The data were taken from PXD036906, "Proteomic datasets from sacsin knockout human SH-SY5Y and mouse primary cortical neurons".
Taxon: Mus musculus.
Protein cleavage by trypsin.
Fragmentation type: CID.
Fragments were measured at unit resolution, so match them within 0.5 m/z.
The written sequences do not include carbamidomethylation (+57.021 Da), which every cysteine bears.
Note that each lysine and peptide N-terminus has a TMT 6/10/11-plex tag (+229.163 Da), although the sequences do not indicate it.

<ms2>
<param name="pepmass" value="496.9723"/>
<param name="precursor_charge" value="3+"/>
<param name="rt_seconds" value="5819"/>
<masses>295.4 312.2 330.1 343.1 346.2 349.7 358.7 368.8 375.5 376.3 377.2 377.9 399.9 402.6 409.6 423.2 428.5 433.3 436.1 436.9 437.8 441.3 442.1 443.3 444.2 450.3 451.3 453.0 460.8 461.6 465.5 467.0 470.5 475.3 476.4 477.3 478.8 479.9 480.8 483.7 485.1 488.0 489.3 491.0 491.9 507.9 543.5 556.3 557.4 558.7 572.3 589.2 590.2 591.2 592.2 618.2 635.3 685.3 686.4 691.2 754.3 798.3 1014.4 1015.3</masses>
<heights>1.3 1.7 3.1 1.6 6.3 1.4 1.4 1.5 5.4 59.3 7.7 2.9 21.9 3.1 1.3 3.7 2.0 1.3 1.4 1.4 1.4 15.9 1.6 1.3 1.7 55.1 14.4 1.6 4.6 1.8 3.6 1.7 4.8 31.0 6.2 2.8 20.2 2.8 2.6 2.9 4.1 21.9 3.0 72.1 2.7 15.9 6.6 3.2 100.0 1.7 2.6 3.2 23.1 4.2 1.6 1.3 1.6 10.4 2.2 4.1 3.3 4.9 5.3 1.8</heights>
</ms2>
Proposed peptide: NVLELTDVK (high)
PTMs: only the fixed ones
Error: -1.0 ppm
Matched intensity: 75%
Species: Mus musculus
Precursor neutral mass: 1487.895 Da
Ion assignments: 376.3 y1, 475.3 y2, 590.2 y3, 691.2 y4, 346.2 y4^2+, 402.6 y5^2+, 556.3 b3, 685.3 b4, 798.3 b5, 399.9 b5^2+, 450.3 b6^2+, 1014.4 b7, 507.9 b7^2+, 557.4 b8^2+, 572.3 y3-18, 441.3 b6-18^2+, 491.0 prec-18^3+, 377.2 y1 M+1, 476.4 y2 M+1, 591.2 y3 M+1, 686.4 b4 M+1, 1015.3 b7 M+1